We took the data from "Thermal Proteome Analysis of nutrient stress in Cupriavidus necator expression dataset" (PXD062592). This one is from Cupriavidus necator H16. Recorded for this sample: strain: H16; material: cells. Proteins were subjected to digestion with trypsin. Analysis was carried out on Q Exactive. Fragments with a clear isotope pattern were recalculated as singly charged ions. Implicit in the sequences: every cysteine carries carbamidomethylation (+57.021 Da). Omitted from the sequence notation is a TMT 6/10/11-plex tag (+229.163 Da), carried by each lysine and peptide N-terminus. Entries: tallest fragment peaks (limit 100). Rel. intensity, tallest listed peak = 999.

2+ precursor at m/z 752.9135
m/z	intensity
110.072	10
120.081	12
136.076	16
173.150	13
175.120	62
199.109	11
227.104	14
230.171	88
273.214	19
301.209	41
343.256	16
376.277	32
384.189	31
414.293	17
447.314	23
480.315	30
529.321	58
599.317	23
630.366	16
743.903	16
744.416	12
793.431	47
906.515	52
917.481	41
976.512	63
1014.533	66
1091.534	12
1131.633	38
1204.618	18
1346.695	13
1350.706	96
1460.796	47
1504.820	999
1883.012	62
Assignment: ALDTYIPTPER (99%)
Elemental formula: C65[13C]4H110N15[15N]O21
Backbone bonds with an ion: 7 of 10
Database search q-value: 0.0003
Protein's organism: Cupriavidus necator
Measured neutral mass: 1503.812 Da
Cleavage: one end was not made by the enzyme
Order not shown by the fragments: P7-E10
Identified fragments:
1504.820	p
230.171	cleaved tag
976.512	y8
175.120	y1
529.321	b3
906.515	b6
793.431	b5
301.209	b1
384.189	y3-NH3
599.317	y5
273.214	a1
1204.618	y10
414.293	b2
630.366	b4
136.076	immonium Y
743.903	p-H2O²⁺
1091.534	y9